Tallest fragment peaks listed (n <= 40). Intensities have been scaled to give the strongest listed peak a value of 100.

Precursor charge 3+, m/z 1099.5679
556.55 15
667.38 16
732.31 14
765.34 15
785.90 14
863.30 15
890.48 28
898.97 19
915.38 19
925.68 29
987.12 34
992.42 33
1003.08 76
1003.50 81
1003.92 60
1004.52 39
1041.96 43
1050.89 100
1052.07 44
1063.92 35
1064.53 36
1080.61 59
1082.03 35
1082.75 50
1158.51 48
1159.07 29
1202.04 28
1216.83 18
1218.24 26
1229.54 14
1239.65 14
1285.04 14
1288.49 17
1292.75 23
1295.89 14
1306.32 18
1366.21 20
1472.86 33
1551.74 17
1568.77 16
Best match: ISFFAQSLSTPIPEPLPVDNMPTFTVLTPH, 90%
Mods: none
Molecular formula: C154H234N34O44S
Theoretical neutral mass: 3295.6839 Da
Precursor error: -0.6 ppm
Explained intensity: 29%
Neutral mass: 3295.682 Da
Specificity: one end was not made by the enzyme
Assigned peaks:
ion	m/z
y18^2	1003.50
b10	1082.75
y21^2	1158.51
b10-H2O	1064.53
y22^2	1202.04
b12	1292.75
y25^2 or b25^2	1366.21
y8	915.38
y14-NH3	1551.74
y14	1568.77
y6	667.38
y11-H2O	1239.65

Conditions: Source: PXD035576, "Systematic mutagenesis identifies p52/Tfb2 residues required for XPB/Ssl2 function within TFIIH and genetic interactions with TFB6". The sample was prepared from Saccharomyces cerevisiae. Sample conditions: material: Rad3-protein A immunoprecipitate (TFIIH) from whole-cell extract; medium: CSM minus leucine; extract: IgG pull-down, TEV elution, trypsin digest. The peptides come from proteins digested with trypsin. What were the spectra measured on? Orbitrap Eclipse. Expect fragment mass errors of up to 0.5 m/z.